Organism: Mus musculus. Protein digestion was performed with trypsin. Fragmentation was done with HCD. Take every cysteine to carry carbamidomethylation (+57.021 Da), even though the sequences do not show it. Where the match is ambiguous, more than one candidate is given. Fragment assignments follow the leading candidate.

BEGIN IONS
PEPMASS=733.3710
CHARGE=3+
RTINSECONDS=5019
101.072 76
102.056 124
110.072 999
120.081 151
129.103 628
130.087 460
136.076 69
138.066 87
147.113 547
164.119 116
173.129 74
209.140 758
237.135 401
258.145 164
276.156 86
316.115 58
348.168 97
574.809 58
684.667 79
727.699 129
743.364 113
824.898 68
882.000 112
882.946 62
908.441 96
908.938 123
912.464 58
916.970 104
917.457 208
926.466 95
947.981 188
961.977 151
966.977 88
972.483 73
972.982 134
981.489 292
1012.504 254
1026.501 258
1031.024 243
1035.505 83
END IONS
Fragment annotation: imm Q at 101.072 | imm E at 102.056 | imm H at 110.072 | y1-H2O+ at 129.103 | y1-NH3+ at 130.087 | y1+ at 147.113 | a2+ at 209.140 | b2+ at 237.135 | y2-H2O+ at 258.145 | y2+ at 276.156 | b3-H2O+ at 348.168 | y10++ at 574.809 | parent-NH3+++ at 727.699 | b15++ at 882.946 | y16++ at 916.970 | b16-H2O++ at 917.457 | b16++ at 926.466 | b17++ at 961.977 | y17-H2O++ at 972.483 | y17-NH3++ at 972.982 | y17++ at 981.489 | b18++ at 1026.501 | y18++ at 1031.024
Potential peptides:
- HVEAQRAEENIRSLMSAEK (confidence 90%)
PTMs: none; Precursor mass error: +0.1 ppm; Matched intensity: 77%; Cleavages seen: 8 of 18; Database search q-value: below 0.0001; Source protein: Solute carrier family 12 member 7 (Slc12a7, Q9WVL3); Measured neutral mass: 2197.091 Da; Order not fixed by the main ion series: A4-E9, N10-M15